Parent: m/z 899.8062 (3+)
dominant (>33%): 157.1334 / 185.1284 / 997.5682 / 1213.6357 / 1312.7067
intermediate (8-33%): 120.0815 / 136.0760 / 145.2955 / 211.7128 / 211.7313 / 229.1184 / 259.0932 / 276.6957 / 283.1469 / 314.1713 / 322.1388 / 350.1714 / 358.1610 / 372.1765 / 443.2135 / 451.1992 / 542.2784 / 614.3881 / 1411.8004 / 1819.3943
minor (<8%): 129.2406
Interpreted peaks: y5 (614.3881) | y9 (997.5682) | y11 +TD (1213.6357) | y12 +V (1312.7067) | b2 +AL (185.1284) | b3 +E (314.1713) | b4 +E (443.2135) | b5 +V (542.2784) | a2 (157.1334) | internal EV (229.1184) | internal EE (259.0932) | internal ASY (322.1388) | internal SYV (350.1714) | internal EEV (358.1610) | internal LEE (372.1765) | Imm-F (120.0815) | Imm-Y (136.0760)
Interpretation: ALEEVIYFASYVVTDPANTPLEKK (probable)
Precursor error: +0.7 ppm | Cleavages seen: 8 of 23 | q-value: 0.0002 | Species: Bacillus subtilis | Neutral mass: 2696.397 Da

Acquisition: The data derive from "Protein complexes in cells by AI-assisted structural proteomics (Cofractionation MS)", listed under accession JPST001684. organism=Bacillus subtilis subsp. subtilis str. 168. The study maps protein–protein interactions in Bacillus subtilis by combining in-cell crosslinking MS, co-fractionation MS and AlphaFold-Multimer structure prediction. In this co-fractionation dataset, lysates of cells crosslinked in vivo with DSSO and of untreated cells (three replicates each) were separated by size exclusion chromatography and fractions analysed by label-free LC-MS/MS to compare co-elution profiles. Experimental condition: strain: 168. enzyme=trypsin. What were the spectra measured on? Q Exactive.